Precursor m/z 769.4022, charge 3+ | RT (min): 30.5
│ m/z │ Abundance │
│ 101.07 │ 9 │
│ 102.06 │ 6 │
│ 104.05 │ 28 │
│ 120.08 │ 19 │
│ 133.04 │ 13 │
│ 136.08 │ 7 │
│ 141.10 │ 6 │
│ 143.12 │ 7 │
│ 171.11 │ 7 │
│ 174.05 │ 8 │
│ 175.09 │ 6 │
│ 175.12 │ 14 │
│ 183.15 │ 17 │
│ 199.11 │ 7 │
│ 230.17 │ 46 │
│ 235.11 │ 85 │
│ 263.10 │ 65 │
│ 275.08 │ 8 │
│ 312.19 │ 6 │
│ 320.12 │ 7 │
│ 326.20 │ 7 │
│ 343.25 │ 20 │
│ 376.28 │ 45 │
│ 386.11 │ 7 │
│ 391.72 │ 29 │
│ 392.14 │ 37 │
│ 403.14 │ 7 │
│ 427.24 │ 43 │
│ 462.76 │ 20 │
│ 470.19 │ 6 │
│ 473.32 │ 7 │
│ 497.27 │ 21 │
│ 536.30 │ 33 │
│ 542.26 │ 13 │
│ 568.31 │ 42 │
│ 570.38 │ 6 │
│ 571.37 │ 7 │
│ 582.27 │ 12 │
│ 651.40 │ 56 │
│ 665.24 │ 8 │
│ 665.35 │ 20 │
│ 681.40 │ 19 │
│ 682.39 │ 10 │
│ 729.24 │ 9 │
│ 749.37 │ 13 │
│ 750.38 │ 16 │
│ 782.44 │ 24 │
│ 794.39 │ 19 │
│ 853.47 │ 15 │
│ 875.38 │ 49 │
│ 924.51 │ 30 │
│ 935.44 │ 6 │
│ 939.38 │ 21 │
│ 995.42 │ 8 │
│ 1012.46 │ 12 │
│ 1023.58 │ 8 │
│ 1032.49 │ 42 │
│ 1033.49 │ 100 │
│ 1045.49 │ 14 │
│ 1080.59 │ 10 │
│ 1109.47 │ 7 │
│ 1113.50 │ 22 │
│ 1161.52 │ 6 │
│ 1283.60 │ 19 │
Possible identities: {"(+229.16)-LPPGGMAAVGLTW(+31.99)EEC(+57.02)K(+229.16)": "90%"}
Matched intensity: 34%
Cleavages seen: 13 of 16
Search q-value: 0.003
From protein: Fatty acid synthase (FASN, P12276)
Protein's organism: Gallus gallus
Observed mass: 2305.185 Da
Order not fixed by the main ion series: P2-G5
Labelled peaks: imm. E 102.06, imm. M 104.05, imm. C(cam) 133.04, cleaved tag 230.17, b1 343.25, y1 376.28, y2 536.30, b5 651.40, y3 665.35, b6 782.44, y4 794.39, b7 853.47, b8 924.51, y5-NH3 995.42, y5 1012.46, b9 1023.58, b10 1080.59, y6 1113.50, y8 1283.60

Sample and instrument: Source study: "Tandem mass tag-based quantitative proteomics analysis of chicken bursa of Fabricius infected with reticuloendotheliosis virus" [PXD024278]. Sample origin: Gallus gallus. Conditions of this sample: strain: specific-pathogen-free chicken; material: bursa of Fabricius; fraction: 5. Protease for the digest: trypsin. The measurements used Q Exactive Plus as the mass spectrometer and HCD for fragmentation.